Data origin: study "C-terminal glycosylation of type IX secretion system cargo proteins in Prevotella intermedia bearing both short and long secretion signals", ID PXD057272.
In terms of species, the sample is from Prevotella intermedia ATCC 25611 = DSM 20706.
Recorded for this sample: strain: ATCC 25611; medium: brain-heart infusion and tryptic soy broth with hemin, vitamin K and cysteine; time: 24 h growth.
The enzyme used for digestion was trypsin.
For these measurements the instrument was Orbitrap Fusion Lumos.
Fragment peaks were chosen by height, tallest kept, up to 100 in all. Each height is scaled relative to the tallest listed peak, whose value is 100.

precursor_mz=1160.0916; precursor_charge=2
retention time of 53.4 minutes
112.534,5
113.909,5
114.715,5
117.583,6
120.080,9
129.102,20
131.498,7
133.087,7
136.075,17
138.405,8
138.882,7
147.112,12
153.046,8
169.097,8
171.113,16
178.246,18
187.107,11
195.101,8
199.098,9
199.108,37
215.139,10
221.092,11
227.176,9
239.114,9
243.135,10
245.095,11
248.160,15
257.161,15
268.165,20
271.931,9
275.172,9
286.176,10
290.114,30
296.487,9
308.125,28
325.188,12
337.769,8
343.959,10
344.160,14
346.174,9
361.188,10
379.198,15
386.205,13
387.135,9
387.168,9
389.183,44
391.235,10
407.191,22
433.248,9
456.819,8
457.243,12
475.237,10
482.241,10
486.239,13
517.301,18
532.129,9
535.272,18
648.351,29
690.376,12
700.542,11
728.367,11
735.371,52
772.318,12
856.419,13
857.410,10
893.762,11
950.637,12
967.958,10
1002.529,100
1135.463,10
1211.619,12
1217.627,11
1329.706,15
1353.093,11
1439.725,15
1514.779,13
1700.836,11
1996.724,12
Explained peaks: 129.102 = y1-H2O; 136.075 = immonium Y; 147.112 = y1; 221.092 = b2; 257.161 = y2-H2O; 268.165 = int(VPA); 275.172 = y2; 286.176 = int(SVV); 290.114 = b3-H2O; 308.125 = b3; 379.198 = a4; 386.205 = y3-H2O; 389.183 = b4-H2O; 407.191 = b4; 486.239 = int(PAVSM); 517.301 = y4; 690.376 = b7; 735.371 = y6; 1002.529 = y9; 1329.706 = y12; 1514.779 = y14; 1700.836 = y16
Likeliest peptide: GYSVVLADGQLDVPAVSMLEQK
Posterior probability: 90%
Other contenders: none
Mods: none | Chemical formula: C102H167N25O34S | Theoretical neutral mass: 2318.1828 Da | Share of listed intensity explained: 45% | Cleavages seen: 12 of 21